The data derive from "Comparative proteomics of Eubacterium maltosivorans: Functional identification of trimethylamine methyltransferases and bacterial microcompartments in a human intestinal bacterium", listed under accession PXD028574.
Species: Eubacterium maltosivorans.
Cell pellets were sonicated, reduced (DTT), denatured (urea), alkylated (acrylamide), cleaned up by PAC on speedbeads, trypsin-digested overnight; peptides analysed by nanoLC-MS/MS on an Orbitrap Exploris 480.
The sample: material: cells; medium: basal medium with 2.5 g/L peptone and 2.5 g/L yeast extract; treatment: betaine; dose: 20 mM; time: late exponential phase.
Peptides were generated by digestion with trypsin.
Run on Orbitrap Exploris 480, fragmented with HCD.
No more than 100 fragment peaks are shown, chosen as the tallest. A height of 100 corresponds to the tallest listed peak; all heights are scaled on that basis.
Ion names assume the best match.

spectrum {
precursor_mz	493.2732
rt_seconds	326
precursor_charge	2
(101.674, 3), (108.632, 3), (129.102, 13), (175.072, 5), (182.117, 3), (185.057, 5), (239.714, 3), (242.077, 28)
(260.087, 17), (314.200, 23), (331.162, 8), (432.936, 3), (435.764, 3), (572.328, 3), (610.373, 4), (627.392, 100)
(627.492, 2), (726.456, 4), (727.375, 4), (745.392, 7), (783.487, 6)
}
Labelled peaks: 627.392 y(5), 314.200 y(5)^2, 726.456 y(6) +V, 783.487 y(7) +G, 435.764 y(8)^2 +S, 260.087 b(3) +DSG, 610.373 y(5)-NH3, 185.057 b(2)-H2O, 242.077 b(3)-H2O, 175.072 a(2)
Leading candidate: DSGVPINKR
Match confidence: confident
Next best: none
PTMs: none
Molecular formula: C41H72N14O14
Theoretical neutral mass: 984.5352 Da
Cleavages seen: 4 of 8
Protein: Xaa-His dipeptidase (CPZ25_002065, A0A4P9C6D1)
Residues: 130-138
Protein's organism: Eubacterium maltosivorans
Observed mass: 984.532 Da
Residues whose order the peaks leave open: P5-R9